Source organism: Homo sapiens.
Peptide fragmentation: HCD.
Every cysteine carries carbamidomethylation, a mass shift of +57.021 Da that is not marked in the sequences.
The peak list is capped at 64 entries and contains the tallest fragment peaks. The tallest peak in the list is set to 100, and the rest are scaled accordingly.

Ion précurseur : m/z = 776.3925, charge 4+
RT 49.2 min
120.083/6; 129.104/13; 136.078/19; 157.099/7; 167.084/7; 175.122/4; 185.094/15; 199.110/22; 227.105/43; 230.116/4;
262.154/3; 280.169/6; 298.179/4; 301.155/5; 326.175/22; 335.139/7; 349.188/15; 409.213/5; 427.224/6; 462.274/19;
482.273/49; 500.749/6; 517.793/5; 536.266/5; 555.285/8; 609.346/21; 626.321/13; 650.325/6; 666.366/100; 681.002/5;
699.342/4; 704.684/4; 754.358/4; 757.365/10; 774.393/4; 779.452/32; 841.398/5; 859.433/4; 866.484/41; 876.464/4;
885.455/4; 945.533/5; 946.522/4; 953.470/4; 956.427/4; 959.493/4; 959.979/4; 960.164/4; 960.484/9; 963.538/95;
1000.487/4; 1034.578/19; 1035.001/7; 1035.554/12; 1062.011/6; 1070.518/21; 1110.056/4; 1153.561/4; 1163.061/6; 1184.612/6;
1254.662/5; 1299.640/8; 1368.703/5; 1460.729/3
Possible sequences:
1. PEVTQAMKDALDSGKYNGYAPSIGFLSSR | 0.99
Formula: C136H212N36O45S; Precursor error: +9.0 ppm; Share of listed intensity explained: 88%; Protein's organism: Homo sapiens; Neutral mass: 3101.541 Da; Order taken from the database: P1-E2, S13-Y16
Assigned peaks:
- 120.083: imm(F)
- 136.078: imm(Y)
- 157.099: int(PS-CO)
- 167.084: int(PS-H2O)
- 175.122: y1
- 185.094: int(PS)
- 199.110: a2
- 227.105: b2
- 230.116: int(TQ)
- 262.154: y2
- 298.179: a3
- 301.155: int(TQA)
- 326.175: b3
- 335.139: int(YNG)
- 349.188: y3
- 409.213: b4-H2O
- 427.224: b4
- 462.274: y4
- 482.273: y9++
- 500.749: b9++
- 517.793: y10++
- 536.266: b10++
- 555.285: b5
- 609.346: y5
- 626.321: b6
- 650.325: b12++
- 666.366: y6
- 757.365: b7
- 779.452: y7
- 866.484: y8
- 885.455: b8
- 945.533: y9-H2O
- 953.470: b18++
- 959.493: y27+++
- 959.979: y18++
- 963.538: y9
- 1000.487: b9
- 1034.578: y10
- 1035.001: b19++
- 1062.011: b20-NH3++
- 1070.518: b20++
- 1153.561: b22-H2O++
- 1184.612: b11
- 1254.662: y12
- 1299.640: b12
- 1368.703: y13